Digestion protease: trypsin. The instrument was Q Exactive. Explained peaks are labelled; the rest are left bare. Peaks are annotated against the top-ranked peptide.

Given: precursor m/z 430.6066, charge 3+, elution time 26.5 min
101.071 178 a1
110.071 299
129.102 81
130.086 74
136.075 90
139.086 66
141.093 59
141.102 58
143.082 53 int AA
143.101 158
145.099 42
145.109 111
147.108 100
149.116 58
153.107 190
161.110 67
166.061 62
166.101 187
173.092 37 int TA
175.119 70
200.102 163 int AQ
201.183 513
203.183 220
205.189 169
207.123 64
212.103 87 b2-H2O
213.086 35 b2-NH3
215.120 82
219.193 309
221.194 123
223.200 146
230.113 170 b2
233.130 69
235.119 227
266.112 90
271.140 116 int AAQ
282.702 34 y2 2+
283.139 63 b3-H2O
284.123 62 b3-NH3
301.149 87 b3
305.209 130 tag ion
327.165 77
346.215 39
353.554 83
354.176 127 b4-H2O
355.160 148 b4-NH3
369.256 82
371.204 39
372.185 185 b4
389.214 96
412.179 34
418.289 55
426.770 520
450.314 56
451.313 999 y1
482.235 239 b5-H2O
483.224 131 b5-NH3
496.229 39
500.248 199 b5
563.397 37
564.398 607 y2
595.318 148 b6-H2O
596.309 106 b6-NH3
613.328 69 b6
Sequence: QTAAQLILK[+304.2054] (firm)
Mods: an iTRAQ 8-plex tag on K9 | Precursor mass error: -3.2 ppm | Matched intensity: 46% | Backbone bonds with an ion: 7 of 8 | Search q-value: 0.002 | Precursor neutral mass: 1288.798 Da